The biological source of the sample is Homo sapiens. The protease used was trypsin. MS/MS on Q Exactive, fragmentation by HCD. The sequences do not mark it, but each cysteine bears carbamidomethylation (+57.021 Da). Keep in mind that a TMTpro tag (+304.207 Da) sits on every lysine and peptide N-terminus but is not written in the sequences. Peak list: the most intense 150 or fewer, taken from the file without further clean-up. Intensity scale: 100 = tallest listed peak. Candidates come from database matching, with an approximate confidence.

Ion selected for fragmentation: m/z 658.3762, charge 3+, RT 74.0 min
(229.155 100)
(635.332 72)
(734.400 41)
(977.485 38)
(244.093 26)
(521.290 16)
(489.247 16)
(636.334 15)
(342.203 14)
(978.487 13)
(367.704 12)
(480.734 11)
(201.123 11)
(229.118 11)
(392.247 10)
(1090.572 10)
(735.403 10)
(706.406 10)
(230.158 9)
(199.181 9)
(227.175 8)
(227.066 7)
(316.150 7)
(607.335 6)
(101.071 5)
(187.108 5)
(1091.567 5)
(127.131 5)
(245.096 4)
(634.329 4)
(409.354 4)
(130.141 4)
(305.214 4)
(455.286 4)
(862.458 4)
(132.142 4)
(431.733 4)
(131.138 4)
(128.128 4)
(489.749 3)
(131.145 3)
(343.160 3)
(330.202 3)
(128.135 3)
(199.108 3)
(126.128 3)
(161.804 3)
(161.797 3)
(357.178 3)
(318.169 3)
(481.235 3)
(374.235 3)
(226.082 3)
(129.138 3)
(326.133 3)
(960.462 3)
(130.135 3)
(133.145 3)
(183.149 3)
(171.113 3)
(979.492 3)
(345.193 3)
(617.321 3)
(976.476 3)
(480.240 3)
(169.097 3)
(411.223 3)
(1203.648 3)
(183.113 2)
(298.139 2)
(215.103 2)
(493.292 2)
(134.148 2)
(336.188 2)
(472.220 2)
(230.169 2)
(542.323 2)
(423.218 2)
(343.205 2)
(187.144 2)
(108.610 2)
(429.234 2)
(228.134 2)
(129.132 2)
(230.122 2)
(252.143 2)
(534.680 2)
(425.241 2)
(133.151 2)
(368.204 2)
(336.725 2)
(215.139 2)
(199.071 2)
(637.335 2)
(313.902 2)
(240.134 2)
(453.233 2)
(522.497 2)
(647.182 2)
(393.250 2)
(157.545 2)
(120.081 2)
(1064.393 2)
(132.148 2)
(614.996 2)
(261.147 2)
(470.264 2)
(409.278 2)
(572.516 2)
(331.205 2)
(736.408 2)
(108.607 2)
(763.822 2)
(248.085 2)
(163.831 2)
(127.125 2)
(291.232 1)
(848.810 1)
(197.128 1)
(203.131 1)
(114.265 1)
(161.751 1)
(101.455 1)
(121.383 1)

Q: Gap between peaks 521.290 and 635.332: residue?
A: With a residue mass of 114.043, asparagine (N) matches the gap of 114.042.

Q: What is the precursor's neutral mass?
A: In daltons, 1972.107, from (m/z − 1.00728) × 3.

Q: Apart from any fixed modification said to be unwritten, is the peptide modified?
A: The answer is no.

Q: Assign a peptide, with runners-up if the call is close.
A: SENVQDLLLLDVTPL (99%)

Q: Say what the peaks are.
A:
y2: 229.155
b3: 635.332
b4: 734.400
b6: 977.485
EN internal: 244.093
b2: 521.290
b3 isotope: 636.334
DLL internal: 342.203
b6 isotope: 978.487
VT internal: 201.123
DL internal: 229.118
b1: 392.247
b7: 1090.572
b4 isotope: 735.403
a4: 706.406
y2 isotope: 230.158
LL-CO internal: 199.181
LL internal: 227.175
DVT internal: 316.150
a3: 607.335
immonium Q: 101.071
DV-CO internal: 187.108
b7 isotope: 1091.567
tag reporter: 127.131
EN internal isotope: 245.096
tag reporter: 130.141
whole tag: 305.214
DLLL internal: 455.286
b5: 862.458
tag reporter: 132.142
tag reporter: 131.138
tag reporter: 128.128
tag reporter: 131.145
ENV internal: 343.160
y3: 330.202
tag reporter: 128.135
TP internal: 199.108
tag reporter: 126.128
QDL internal: 357.178
EN-H2O internal: 226.082
tag reporter: 129.138
b6-NH3: 960.462
tag reporter: 130.135
tag reporter: 133.145
TP-CO internal: 171.113
b6 2nd isotope: 979.492
b3-H2O: 617.321
b8: 1203.648
VT-H2O internal: 183.113
DVT-H2O internal: 298.139
DV internal: 215.103
a2: 493.292
tag reporter: 134.148
DLL internal isotope: 343.205
LDVT internal: 429.234
VQ internal: 228.134
tag reporter: 129.132
DL internal isotope: 230.122
tag reporter: 133.151
b3 2nd isotope: 637.335
b1 isotope: 393.250
tag reporter: 132.148
QDLL internal: 470.264
y3 isotope: 331.205
b4 2nd isotope: 736.408
tag reporter: 127.125

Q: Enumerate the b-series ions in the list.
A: b1, b2, b3, b4, b5, b6, b7 and b8.

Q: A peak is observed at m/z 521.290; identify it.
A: Ion b2 is the peak at m/z 521.290: the first 2 residues (SE), charge 1+.

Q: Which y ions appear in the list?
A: y2 and y3.